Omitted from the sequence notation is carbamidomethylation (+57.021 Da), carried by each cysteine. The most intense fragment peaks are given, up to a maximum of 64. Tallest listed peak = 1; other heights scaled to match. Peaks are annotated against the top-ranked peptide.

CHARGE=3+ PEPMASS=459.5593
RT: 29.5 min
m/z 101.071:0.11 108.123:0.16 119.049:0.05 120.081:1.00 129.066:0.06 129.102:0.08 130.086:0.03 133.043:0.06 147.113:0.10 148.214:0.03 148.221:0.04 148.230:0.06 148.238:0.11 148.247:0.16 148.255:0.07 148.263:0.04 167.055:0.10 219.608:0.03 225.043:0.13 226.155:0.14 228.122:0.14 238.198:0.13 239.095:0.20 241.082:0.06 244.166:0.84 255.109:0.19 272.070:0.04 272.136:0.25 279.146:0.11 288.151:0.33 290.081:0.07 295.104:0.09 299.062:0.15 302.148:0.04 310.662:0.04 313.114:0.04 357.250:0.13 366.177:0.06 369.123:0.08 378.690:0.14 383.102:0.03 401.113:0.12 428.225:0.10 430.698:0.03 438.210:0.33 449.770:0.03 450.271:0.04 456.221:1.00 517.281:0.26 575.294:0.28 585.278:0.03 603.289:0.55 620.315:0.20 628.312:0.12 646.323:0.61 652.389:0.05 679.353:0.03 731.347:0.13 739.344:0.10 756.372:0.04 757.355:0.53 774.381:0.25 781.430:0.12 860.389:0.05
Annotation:
immonium Q 101.071
immonium F 120.081
y1-H2O 129.102
y1-NH3 130.086
immonium C(cam) 133.043
y1 147.113
b4-H2O++ 219.608
y2-H2O 226.155
y2 244.166
b2-NH3 255.109
internal EC-H2O 272.070
b2 272.136
internal EC 290.081
b5++ 302.148
y3 357.250
b6++ 366.177
y6-H2O++ 378.690
a4 428.225
b7++ 430.698
b4-H2O 438.210
b4 456.221
y4 517.281
a5 575.294
b5-H2O 585.278
b5 603.289
y5-H2O 628.312
y5 646.323
b6 731.347
y6-H2O 756.372
y6-NH3 757.355
y6 774.381
b7 860.389
Ranking:
* DRPSFQECLPK (confident)
Elemental formula: C59H93N17O19S
Theoretical neutral mass: 1375.6554 Da
Share of listed intensity explained: 71%
Bonds covered: 8 of 10
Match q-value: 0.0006
From protein: Receptor-interacting serine/threonine-protein kinase 3 (RIPK3, Q9Y572)
Location: 272-282
Protein's organism: Homo sapiens
Observed mass: 1375.656 Da
Residues whose order the peaks leave open: D1-R2, P3-S4

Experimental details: Digest: trypsin. Source instrument: Orbitrap Eclipse.